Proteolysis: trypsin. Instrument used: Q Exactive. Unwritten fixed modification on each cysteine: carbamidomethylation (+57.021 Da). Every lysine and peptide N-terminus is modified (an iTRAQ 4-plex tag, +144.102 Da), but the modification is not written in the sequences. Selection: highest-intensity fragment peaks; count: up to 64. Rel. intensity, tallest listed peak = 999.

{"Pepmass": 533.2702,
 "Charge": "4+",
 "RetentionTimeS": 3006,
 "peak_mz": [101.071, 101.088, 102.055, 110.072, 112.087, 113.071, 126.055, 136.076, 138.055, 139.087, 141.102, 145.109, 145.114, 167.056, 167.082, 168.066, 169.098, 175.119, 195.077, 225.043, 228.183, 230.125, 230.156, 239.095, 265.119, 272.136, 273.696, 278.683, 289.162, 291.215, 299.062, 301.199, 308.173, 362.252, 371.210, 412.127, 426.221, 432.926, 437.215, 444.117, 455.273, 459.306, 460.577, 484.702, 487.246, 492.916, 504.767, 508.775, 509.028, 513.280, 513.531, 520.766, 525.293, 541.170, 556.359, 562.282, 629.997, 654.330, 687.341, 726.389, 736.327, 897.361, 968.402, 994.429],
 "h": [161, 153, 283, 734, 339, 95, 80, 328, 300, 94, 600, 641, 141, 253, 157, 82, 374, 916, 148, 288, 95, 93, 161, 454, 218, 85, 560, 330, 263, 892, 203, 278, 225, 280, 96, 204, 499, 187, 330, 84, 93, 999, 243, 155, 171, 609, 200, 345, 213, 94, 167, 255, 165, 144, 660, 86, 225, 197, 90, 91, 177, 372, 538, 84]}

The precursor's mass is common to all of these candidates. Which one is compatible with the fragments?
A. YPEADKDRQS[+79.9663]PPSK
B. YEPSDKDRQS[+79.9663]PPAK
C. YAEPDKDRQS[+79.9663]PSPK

Chosen: B (YEPSDKDRQS[+79.9663]PPAK).

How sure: very high, 99%
Fragment assignments:
291.215	y1
362.252	y2
459.306	y3
230.156	y3²⁺
556.359	y4
278.683	y4²⁺
308.173	b1
437.215	b2
736.327	b5
504.767	b6²⁺
562.282	b7²⁺
455.273	y7-H3PO4²⁺
508.775	p-H3PO4⁴⁺
687.341	internal-PSDKD
101.071	immonium Q
102.055	immonium E
112.087	immonium R-NH3
136.076	immonium Y
145.109	whole tag
509.028	p-H3PO4⁴⁺ iso1